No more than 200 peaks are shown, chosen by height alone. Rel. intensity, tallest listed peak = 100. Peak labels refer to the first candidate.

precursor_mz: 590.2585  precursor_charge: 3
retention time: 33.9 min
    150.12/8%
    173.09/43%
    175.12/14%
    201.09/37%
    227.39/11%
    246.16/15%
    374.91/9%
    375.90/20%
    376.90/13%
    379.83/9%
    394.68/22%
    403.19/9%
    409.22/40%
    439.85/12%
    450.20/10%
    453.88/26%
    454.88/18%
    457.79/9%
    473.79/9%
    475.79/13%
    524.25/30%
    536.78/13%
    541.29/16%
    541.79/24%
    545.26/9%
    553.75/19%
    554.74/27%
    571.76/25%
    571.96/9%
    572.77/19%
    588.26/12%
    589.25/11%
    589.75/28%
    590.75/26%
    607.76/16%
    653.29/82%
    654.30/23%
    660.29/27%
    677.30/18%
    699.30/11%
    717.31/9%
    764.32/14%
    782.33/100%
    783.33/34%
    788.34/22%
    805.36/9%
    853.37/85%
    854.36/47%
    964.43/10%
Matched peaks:
a2+ 173.09
y1+ 175.12
b2+ 201.09
y2+ 246.16
b7++ 394.68
y3+ 409.22
b8-NH3++ 450.20
y4+ 524.25
b5+ 545.26
y5+ 653.29
y5+ 13C 654.30
b6+ 660.29
y6-H2O+ 764.32
y6+ 782.33
y6+ 13C 783.33
b7+ 788.34
y7+ 853.37
First choice: AEKTDDQQAEEDYAR - 0.99
Modifications: none
Calculated monoisotopic mass: 1767.7548 Da
Precursor mass error: -0.6 ppm
Intensity explained: 54%
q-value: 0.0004
From protein: Choline binding protein A (cbpA, A0A0H2ZLS0)
Species: Streptococcus pneumoniae
Order not shown by the fragments: A1-E2, K3-D5

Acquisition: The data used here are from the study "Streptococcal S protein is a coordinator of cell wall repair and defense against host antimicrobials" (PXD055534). Derived from Streptococcus pneumoniae D39. Sample conditions: strain: D39; material: cell lysate; medium: C+Y medium; time: exponential phase (OD600 0.2); extract: GFP-Trap pull-down. Proteins were cut into peptides with trypsin. Instrument: Orbitrap Exploris 480.